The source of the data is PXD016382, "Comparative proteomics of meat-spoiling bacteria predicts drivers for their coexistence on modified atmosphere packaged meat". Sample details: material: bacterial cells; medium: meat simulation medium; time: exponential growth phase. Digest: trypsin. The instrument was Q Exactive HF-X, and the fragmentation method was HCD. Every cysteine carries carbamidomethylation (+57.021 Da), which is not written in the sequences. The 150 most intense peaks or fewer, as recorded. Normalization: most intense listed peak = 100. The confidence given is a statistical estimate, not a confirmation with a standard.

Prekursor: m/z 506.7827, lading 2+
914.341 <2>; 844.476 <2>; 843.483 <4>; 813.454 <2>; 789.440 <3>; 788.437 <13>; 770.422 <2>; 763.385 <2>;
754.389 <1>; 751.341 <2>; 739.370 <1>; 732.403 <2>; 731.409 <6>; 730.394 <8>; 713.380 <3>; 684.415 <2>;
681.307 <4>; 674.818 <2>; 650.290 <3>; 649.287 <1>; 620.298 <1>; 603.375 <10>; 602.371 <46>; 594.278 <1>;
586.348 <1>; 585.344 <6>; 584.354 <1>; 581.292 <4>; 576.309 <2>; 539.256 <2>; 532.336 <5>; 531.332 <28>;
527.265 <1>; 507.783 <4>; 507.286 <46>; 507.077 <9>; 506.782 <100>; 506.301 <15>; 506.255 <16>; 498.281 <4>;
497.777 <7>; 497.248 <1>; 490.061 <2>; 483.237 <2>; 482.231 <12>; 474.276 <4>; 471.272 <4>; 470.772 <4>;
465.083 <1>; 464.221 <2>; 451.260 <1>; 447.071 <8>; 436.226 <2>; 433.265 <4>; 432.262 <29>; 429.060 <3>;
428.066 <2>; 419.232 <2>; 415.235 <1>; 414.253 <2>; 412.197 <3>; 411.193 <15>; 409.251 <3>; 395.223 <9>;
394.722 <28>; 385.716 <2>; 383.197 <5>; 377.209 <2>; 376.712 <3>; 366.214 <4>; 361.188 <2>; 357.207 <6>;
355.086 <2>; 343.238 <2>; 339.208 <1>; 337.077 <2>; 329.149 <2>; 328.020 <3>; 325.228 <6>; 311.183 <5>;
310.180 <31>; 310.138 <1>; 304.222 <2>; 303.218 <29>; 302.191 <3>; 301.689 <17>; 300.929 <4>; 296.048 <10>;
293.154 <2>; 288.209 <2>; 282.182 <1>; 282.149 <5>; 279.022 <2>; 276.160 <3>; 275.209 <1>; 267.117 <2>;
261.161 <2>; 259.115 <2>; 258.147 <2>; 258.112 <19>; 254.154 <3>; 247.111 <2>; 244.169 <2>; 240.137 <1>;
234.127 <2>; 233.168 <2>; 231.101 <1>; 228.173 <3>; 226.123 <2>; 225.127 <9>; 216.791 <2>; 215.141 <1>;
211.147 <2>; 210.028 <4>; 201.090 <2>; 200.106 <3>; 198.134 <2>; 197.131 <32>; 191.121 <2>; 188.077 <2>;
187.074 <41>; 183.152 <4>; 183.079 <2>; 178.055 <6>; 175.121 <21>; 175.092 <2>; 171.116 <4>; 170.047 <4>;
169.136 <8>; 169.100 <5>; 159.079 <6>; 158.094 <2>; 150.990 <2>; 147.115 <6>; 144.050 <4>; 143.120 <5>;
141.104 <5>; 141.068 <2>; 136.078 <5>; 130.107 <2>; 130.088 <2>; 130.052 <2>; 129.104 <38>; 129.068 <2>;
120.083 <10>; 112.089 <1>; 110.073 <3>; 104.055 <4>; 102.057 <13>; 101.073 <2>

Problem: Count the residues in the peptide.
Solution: It has 9 residues.

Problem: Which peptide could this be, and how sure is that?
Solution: [Gln->pyro-Glu]-QIGEAVEKR
Confidence in the match: very strong, 99%

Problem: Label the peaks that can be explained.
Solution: 101.073 [Imm-Q], 102.057 [Imm-E], 112.089 [Imm-R-NH3], 143.120 [IG-CO internal], 158.094 [y(1)-NH3], 159.079 [GE-CO internal], 171.116 [IG internal], 175.121 [y(1)], 183.079 [EA-H2O internal], 187.074 [GE internal], 188.077 [GE internal iso1], 197.131 [a(2)], 198.134 [a(2) iso1], 201.090 [EA internal], 225.127 [b(2)], 240.137 [EK-H2O internal], 254.154 [a(3)], 258.112 [GEA internal], 258.147 [EK internal], 259.115 [GEA internal iso1], 282.149 [b(3)], 301.689 [y(5)(2+)], 302.191 [y(5)(2+) iso1], 303.218 [y(2)], 304.222 [y(2) iso1], 357.207 [y(6)-H2O(2+)], 366.214 [y(6)(2+)], 383.197 [a(4)], 385.716 [y(7)-H2O(2+)], 394.722 [y(7)(2+)], 395.223 [y(7)(2+) iso1], 411.193 [b(4)], 412.197 [b(4) iso1], 414.253 [y(3)-H2O], 415.235 [y(3)-NH3], 432.262 [y(3)], 433.265 [y(3) iso1], 451.260 [y(8)(2+)], 464.221 [b(5)-H2O], 482.231 [b(5)], 483.237 [b(5) iso1], 497.777 [precursor-H2O(2+)], 498.281 [precursor-H2O(2+) iso1], 506.782 [precursor(2+)], 507.286 [precursor(2+) iso1], 507.783 [precursor(2+) iso2], 531.332 [y(4)], 532.336 [y(4) iso1], 584.354 [y(5)-H2O], 585.344 [y(5)-NH3], 586.348 [y(5)-NH3 iso1], 602.371 [y(5)], 603.375 [y(5) iso1], 731.409 [y(6)], 770.422 [y(7)-H2O], 788.437 [y(7)], 789.440 [y(7) iso1]

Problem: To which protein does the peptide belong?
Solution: Ribosome assembly RNA-binding protein YhbY (yhbY, A0AAW9K685, Carnobacterium maltaromaticum), residues 36 to 44.